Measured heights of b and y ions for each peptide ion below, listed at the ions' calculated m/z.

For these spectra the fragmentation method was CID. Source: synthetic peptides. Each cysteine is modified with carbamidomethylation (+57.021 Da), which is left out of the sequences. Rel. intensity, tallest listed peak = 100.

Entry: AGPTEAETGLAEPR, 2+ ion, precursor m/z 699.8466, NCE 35
[226.119, 1] = b3+
[272.172, 88] = y2+
[327.166, 3] = b4+
[372.206, 1] = y7++
[401.214, 67] = y3+
[456.209, 20] = b5+
[472.246, 56] = y9++
[472.251, 56] = y4+
[527.246, 17] = b6+
[536.767, 1] = y10++
[585.336, 23] = y5+
[635.817, 85] = y12++
[642.357, 60] = y6+
[656.289, 23] = b7+
[664.328, 7] = y13++
[743.405, 61] = y7+
[757.336, 26] = b8+
[814.358, 12] = b9+
[872.447, 57] = y8+
[927.442, 33] = b10+
[943.484, 100] = y9+
[998.479, 75] = b11+
[1072.527, 28] = y10+
[1127.521, 83] = b12+
[1173.575, 5] = y11+
[1224.574, 2] = b13+
[1270.627, 1] = y12+

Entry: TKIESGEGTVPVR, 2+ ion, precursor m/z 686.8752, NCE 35
[230.150, 16] = b2+
[308.669, 3] = b6++
[314.692, 1] = y6++
[343.234, 23] = b3+
[371.240, 48] = y3+
[373.190, 1] = b7++
[379.214, 1] = y7++
[451.241, 1] = y9++
[470.309, 13] = y4+
[472.277, 14] = b4+
[515.762, 1] = y10++
[559.309, 12] = b5+
[571.356, 7] = y5+
[572.304, 4] = y11++
[616.330, 5] = b6+
[628.378, 35] = y6+
[636.351, 11] = y12++
[745.373, 15] = b7+
[757.420, 14] = y7+
[802.394, 3] = b8+
[814.442, 40] = y8+
[901.474, 72] = y9+
[903.442, 10] = b9+
[1002.510, 39] = b10+
[1030.516, 88] = y10+
[1099.563, 1] = b11+
[1143.600, 100] = y11+
[1198.631, 6] = b12+
[1271.695, 1] = y12+

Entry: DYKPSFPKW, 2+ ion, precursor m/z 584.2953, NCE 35
[205.097, 6] = y1+
[279.098, 2] = b2+
[289.160, 1] = y4++
[296.142, 1] = b5++
[333.192, 4] = y2+
[381.203, 2] = y6++
[407.193, 2] = b3+
[418.203, 1] = b7++
[430.245, 20] = y3+
[445.250, 27] = y7++
[482.250, 7] = b8++
[504.245, 2] = b4+
[526.782, 91] = y8++
[577.313, 1] = y4+
[591.277, 1] = b5+
[664.345, 2] = y5+
[738.346, 30] = b6+
[761.398, 100] = y6+
[835.398, 4] = b7+
[889.493, 7] = y7+
[963.493, 16] = b8+
[1052.556, 1] = y8+

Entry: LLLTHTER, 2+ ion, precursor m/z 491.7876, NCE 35
[175.119, 25] = y1+
[227.175, 54] = b2+
[271.638, 19] = y4++
[304.162, 8] = y2+
[322.162, 7] = y5++
[340.211, 11] = b6++
[340.259, 11] = b3+
[378.704, 100] = y6++
[404.732, 2] = b7++
[405.209, 47] = y3+
[435.246, 52] = y7++
[441.307, 13] = b4+
[542.268, 56] = y4+
[578.366, 14] = b5+
[643.316, 84] = y5+
[679.414, 8] = b6+
[756.400, 91] = y6+
[808.456, 28] = b7+
[869.484, 10] = y7+